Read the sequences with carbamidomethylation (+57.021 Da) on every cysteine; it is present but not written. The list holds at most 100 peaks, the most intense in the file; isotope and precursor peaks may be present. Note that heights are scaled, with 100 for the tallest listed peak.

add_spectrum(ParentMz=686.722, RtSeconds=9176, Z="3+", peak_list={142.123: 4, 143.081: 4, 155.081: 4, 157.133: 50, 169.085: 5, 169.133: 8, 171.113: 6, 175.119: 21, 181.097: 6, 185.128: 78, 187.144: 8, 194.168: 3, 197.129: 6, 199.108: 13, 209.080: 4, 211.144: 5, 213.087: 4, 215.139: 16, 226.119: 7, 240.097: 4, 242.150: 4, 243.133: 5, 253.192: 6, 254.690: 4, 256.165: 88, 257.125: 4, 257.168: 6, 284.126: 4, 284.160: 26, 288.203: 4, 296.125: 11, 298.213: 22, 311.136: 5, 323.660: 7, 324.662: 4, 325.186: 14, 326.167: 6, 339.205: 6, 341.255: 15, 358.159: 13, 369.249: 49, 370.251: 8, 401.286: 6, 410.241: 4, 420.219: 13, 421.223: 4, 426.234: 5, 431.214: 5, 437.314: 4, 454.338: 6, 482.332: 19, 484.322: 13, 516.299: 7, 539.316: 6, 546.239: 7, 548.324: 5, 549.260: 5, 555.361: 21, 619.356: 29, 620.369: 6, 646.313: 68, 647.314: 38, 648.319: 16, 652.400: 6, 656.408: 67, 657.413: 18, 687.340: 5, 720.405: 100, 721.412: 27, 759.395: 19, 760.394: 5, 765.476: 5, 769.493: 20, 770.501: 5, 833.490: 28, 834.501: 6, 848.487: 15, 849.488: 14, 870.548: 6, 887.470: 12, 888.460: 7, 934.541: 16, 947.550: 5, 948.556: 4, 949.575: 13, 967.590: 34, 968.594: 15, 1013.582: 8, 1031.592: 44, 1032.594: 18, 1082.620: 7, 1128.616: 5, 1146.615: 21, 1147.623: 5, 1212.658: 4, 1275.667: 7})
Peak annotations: a2 = 157.133; int. PT-CO = 171.113; y1 = 175.119; int. PT-H2O = 181.097; b2 = 185.128; int. TL-CO = 187.144; int. TL-H2O = 197.129; int. PT = 199.108; int. DP = 213.087; int. TL = 215.139; int. LE = 243.133; b3 = 256.165; b3 13C = 257.168; y2 = 288.203; int. LAL = 298.213; a4 = 341.255; int. LED = 358.159; b4 = 369.249; b4 13C = 370.251; y3 = 401.286; int. STLE = 431.214; a5 = 454.338; b5 = 482.332; y4-CH4SO = 484.322; y9²⁺ = 516.299; y4 = 548.324; y5-CH4SO = 555.361; y5 = 619.356; b7-H2O = 652.400; y6-CH4SO = 656.408; y6-CH4SO 13C = 657.413; y6 = 720.405; y6 13C = 721.412; y7-CH4SO = 769.493; y7-CH4SO 13C = 770.501; y7 = 833.490; y7 13C = 834.501; y8 = 934.541; y9-CH4SO = 967.590; y9-CH4SO 13C = 968.594; y9-H2O = 1013.582; y9 = 1031.592; y9 13C = 1032.594; y10-CH4SO = 1082.620; y10-H2O = 1128.616; y10 = 1146.615; y10 13C = 1147.623; y11 = 1275.667
Suggested sequence: ALALLSTLEDPTITAM[+15.9949]LLR (99%)
Elemental formula: C91H160N22O29S | Theoretical neutral mass: 2057.1442 Da | Cleavages seen: 15 of 18 | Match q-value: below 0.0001 | Taxon: Chlamydomonas reinhardtii | Precursor neutral mass: 2057.144 Da | Residues the ladder does not order: A1-L2, S6-L8

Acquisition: The sample comes from Chlamydomonas reinhardtii. The digestion used trypsin. Spectra were acquired on Orbitrap Fusion.